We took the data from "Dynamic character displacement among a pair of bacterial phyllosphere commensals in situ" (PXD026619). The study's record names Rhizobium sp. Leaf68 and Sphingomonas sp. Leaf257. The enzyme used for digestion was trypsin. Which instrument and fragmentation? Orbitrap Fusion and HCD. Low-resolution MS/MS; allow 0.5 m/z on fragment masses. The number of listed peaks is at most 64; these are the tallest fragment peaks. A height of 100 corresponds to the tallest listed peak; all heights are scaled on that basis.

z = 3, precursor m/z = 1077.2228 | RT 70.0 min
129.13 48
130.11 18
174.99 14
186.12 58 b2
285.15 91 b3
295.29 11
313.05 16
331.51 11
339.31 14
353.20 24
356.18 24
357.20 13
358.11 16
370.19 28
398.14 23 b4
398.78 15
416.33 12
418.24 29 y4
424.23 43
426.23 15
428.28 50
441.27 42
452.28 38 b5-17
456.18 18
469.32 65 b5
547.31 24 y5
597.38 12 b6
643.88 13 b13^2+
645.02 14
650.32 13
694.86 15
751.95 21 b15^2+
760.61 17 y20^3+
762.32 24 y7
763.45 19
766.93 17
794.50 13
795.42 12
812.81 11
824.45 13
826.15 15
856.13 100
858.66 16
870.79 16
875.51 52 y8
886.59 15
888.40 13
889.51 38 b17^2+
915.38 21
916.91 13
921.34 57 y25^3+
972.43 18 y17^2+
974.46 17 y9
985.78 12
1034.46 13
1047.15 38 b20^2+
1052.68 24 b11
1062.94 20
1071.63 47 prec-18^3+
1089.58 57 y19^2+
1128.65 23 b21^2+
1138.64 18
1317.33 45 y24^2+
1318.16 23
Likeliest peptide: GQVLAKPGSITPHTDFQSEVYVLSKEEGGR (99%)
Modified residues: none
Monoisotopic mass: 3228.6415 Da
Mass error: +1.6 ppm
Bond coverage: 16 of 29